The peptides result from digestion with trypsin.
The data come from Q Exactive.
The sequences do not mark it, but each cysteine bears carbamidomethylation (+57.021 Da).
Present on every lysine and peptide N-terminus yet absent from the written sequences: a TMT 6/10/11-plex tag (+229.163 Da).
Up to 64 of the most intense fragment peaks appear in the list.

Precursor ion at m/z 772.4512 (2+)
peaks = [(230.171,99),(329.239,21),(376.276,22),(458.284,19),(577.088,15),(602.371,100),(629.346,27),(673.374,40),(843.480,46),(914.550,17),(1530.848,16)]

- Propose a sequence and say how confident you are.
  VESQVAVPEK (prob. 99%)

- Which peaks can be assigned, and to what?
  602.371 -> y3+ | 230.171 -> whole tag | 843.480 -> b6+ | 673.374 -> b4+ | 376.276 -> y1+ | 329.239 -> b1+ | 458.284 -> b2+

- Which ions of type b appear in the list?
  b1, b2, b4 and b6.

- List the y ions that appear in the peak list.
  y1 and y3.

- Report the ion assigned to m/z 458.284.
  m/z 458.284 is b2+: the first 2 residues (VE), charge 1+.

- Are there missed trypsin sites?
  No, none.